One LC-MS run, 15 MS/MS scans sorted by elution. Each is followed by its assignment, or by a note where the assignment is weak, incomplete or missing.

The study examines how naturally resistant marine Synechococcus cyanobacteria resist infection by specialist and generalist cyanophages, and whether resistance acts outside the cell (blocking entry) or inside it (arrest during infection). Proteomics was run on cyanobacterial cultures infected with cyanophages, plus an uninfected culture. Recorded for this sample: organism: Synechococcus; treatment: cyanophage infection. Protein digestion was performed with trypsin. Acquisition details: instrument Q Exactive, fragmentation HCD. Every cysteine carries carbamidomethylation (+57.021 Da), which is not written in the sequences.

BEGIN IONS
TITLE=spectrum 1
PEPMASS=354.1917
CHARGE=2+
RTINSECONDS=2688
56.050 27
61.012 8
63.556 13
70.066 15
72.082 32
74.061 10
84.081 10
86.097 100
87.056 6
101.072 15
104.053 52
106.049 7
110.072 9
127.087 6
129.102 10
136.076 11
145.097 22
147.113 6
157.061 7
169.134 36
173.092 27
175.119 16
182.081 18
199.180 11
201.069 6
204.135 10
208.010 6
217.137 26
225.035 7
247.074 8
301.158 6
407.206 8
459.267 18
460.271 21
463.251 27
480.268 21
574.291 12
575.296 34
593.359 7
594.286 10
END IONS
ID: LMTGTGK
Confidence: 0.60
Lower-ranked matches: none in contention
Peak assignments:
74.061 immonium T
84.081 immonium K-NH3
86.097 immonium L/I
104.053 immonium M
129.102 y1-H2O
147.113 y1
173.092 y4-NH3++
204.135 y2
217.137 a2
463.251 y5
594.286 y6

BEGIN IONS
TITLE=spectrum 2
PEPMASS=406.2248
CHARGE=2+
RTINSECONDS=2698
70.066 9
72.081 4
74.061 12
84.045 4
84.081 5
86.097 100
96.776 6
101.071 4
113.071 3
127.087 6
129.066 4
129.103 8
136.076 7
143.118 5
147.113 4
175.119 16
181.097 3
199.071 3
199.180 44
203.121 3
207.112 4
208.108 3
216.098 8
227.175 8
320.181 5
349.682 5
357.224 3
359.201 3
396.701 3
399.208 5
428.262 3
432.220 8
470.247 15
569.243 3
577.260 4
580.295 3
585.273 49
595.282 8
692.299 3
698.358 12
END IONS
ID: ILDASHR
Confidence: 0.85
Lower-ranked matches: none in contention
Peak assignments:
86.097 immonium L/I
175.119 y1
199.180 a2
227.175 b2
349.682 y6++
399.208 y3
470.247 y4
585.273 y5
698.358 y6

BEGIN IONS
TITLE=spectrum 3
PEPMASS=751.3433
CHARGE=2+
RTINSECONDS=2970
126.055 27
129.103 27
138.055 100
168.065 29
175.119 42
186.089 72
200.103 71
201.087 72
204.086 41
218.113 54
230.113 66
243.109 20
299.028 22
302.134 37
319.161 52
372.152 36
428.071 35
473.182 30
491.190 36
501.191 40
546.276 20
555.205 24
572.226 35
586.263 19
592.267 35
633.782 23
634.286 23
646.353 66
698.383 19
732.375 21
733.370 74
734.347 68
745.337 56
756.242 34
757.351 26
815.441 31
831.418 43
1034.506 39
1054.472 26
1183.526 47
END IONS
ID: no confident match

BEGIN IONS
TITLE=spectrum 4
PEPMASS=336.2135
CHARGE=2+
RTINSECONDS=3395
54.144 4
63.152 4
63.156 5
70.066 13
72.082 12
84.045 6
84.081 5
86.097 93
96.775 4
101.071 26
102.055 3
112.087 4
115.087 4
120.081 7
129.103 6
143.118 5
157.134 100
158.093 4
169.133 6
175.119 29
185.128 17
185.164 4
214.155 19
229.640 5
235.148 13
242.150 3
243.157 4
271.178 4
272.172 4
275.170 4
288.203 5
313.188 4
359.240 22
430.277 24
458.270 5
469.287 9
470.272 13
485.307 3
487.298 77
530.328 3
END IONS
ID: IAGAIAR
Confidence: 0.50
Lower-ranked matches: none in contention
Peak assignments:
86.097 immonium L/I
112.087 immonium R-NH3
157.134 a2
158.093 y1-NH3
175.119 y1
185.128 b2
214.155 a3
242.150 b3
313.188 b4
359.240 y3
430.277 y4
470.272 y5-NH3
487.298 y5

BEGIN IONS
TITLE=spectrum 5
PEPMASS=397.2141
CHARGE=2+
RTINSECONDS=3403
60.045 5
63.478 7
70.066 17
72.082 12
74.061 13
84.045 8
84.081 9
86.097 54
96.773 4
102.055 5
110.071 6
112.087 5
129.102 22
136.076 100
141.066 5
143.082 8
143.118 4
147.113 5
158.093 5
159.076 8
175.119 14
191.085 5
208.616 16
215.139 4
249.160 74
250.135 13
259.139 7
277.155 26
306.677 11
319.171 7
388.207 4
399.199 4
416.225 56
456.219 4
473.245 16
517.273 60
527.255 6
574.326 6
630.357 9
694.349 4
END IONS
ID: YLTPSGR
Confidence: 0.80
Lower-ranked matches: none in contention
Peak assignments:
60.045 immonium S
70.066 immonium P
74.061 immonium T
86.097 immonium L/I
112.087 immonium R-NH3
136.076 immonium Y
158.093 y1-NH3
175.119 y1
208.616 y4++
215.139 internal LT
249.160 a2
250.135 y5-H2O++
259.139 y5++
277.155 b2
306.677 y6-H2O++
319.171 y3
388.207 parent-H2O++
399.199 y4-NH3
416.225 y4
517.273 y5
630.357 y6

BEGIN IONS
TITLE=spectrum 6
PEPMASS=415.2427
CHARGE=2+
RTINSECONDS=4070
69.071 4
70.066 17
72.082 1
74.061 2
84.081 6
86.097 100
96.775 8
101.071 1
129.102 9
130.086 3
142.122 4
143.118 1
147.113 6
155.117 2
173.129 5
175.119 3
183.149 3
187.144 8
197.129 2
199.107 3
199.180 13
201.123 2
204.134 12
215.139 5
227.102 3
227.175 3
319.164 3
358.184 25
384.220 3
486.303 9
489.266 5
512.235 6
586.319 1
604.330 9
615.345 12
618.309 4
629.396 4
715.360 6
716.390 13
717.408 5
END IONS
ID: no reliable match

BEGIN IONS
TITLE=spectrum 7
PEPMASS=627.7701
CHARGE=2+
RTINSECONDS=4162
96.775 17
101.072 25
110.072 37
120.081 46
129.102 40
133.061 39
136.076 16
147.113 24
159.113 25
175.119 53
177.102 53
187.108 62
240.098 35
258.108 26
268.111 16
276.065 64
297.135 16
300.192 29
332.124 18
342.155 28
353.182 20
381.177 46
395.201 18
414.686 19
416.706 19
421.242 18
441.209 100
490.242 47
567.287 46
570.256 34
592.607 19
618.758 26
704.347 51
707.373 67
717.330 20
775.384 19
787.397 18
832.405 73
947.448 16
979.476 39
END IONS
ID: unknown

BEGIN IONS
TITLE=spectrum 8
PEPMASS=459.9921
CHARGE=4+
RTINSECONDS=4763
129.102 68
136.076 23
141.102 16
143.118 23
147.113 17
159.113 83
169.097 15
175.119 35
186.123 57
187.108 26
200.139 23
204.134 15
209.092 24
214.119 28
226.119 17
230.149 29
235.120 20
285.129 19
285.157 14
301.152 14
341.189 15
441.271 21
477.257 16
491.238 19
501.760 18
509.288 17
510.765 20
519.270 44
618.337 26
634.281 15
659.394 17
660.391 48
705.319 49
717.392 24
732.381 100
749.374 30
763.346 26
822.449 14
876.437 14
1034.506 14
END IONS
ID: not identified

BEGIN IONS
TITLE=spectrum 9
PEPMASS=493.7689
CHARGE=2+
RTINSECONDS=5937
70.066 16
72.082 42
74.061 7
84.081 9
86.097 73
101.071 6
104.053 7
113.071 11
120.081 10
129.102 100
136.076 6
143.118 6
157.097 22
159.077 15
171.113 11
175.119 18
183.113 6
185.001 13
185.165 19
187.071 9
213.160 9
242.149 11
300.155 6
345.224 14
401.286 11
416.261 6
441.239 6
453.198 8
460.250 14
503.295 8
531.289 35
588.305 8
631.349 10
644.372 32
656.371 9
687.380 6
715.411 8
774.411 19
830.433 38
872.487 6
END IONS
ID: GVDALADAVR
Confidence: 0.95
Lower-ranked matches: none in contention
Peak assignments:
72.082 immonium V
86.097 immonium L/I
129.102 a2
143.118 internal AV-CO
157.097 b2
159.077 internal DA-CO
171.113 internal AV
175.119 y1
187.071 internal DA
300.155 internal DAL
345.224 y3
460.250 y4
531.289 y5
644.372 y6
715.411 y7
830.433 y8

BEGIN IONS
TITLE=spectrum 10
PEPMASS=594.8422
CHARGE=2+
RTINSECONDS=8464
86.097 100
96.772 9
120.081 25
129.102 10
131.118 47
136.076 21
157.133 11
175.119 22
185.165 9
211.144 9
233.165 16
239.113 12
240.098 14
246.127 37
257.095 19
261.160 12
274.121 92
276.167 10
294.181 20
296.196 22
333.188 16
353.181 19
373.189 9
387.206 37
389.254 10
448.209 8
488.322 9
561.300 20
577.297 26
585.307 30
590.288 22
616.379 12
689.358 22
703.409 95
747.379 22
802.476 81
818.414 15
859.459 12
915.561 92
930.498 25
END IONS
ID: unknown

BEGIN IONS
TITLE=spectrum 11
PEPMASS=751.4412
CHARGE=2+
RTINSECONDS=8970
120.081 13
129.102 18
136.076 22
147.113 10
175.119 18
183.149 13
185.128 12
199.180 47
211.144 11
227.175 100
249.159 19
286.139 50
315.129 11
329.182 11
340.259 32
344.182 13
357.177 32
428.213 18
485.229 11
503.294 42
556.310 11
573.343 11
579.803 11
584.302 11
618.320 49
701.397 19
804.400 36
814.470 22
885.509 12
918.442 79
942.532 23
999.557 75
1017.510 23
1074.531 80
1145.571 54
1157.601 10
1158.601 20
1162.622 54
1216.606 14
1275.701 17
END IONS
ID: LLLYGGAIQQAGAVK
Confidence: 0.99
Lower-ranked matches: none in contention
Peak assignments:
129.102 y1-H2O
136.076 immonium Y
147.113 y1
185.128 internal AI
199.180 a2
227.175 b2
340.259 b3
556.310 y6-NH3
573.343 y6
701.397 y7
814.470 y8
885.509 y9
942.532 y10
999.557 y11
1162.622 y12
1275.701 y13

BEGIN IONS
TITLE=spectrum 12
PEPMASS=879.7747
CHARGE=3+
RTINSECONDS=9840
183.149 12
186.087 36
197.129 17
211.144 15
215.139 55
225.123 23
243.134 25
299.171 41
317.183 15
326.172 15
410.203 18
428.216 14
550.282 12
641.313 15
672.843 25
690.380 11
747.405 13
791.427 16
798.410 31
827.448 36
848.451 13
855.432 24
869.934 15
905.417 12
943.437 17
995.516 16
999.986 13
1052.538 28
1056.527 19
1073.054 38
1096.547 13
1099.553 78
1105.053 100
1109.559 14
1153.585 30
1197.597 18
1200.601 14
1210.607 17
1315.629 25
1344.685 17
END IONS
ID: no peptide assigned

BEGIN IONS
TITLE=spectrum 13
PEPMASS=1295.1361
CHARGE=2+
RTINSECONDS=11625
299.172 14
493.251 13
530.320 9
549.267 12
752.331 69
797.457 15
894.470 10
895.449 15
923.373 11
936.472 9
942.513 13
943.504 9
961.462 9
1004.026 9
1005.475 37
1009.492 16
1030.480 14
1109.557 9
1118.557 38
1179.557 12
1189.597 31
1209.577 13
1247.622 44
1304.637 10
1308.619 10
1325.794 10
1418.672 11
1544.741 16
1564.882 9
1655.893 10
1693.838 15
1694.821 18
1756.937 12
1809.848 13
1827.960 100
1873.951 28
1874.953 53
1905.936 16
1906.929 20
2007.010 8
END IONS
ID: no peptide assigned

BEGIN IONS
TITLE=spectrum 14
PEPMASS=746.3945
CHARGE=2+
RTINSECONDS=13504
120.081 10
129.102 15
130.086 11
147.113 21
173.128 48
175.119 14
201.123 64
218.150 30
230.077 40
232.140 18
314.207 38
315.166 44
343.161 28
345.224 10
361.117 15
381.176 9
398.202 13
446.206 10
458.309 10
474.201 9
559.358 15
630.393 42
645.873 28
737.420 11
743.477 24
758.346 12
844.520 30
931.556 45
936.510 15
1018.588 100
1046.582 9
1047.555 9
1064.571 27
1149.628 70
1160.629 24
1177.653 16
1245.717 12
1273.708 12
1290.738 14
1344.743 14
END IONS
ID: not identified

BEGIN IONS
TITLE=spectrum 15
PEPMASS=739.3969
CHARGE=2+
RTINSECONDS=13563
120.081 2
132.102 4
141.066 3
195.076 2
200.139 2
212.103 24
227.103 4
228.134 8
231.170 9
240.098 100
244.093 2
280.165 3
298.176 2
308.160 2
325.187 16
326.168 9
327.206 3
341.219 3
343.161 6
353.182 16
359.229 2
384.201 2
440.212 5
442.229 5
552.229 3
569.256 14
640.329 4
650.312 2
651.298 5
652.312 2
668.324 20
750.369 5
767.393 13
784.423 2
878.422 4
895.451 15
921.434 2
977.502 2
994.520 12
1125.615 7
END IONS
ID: not identified